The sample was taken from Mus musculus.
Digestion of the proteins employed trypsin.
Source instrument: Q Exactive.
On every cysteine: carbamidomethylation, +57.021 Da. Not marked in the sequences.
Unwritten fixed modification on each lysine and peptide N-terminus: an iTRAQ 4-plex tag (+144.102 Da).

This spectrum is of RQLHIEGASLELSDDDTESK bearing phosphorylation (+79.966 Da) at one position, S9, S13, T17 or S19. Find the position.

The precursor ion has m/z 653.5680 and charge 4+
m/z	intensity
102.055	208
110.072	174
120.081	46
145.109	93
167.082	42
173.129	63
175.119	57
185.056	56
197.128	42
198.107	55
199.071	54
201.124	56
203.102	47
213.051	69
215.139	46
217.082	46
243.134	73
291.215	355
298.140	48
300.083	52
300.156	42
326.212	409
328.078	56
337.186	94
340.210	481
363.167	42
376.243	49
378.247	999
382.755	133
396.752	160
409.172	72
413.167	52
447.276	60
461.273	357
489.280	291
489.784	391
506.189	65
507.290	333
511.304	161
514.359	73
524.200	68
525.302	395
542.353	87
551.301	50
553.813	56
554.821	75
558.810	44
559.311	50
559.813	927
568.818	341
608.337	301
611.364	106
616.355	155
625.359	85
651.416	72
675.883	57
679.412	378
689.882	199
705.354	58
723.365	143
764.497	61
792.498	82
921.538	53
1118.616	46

Take b9++ at 568.818, b10++ at 625.359 and b11++ at 689.882: this evidence fits S13 and not S9. y4 at 608.337 and y5 at 723.365 will fit S13 but will not fit T17. A modification at S13 accounts for y2 at 378.247, y3 at 507.290 and y4 at 608.337, whereas one at S19 does not. It is on S13, making the peptide RQLHIEGASLELS[Phospho]DDDTESK.

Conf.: probable, 95%
Peak labels: 102.055 imm(E), 110.072 imm(H), 145.109 whole tag, 173.129 SL-CO internal, 199.071 DT-H2O internal, 201.124 SL internal, 215.139 b2++, 217.082 DT internal, 243.134 IE internal, 291.215 y1, 300.156 IEG internal, 340.210 b4++, 378.247 y2, 396.752 b5++, 461.273 b6++, 489.280 y3-H2O, 489.784 b7++, 507.290 y3, 514.359 a3, 525.302 b8++, 542.353 b3, 559.813 b9-H2O++, 568.818 b9++, 608.337 y4, 616.355 b10-H2O++, 625.359 b10++, 651.416 a4, 679.412 b4, 689.882 b11++, 705.354 y5-H2O, 723.365 y5, 764.497 a5, 792.498 b5, 921.538 b6, 1118.616 b9-H2O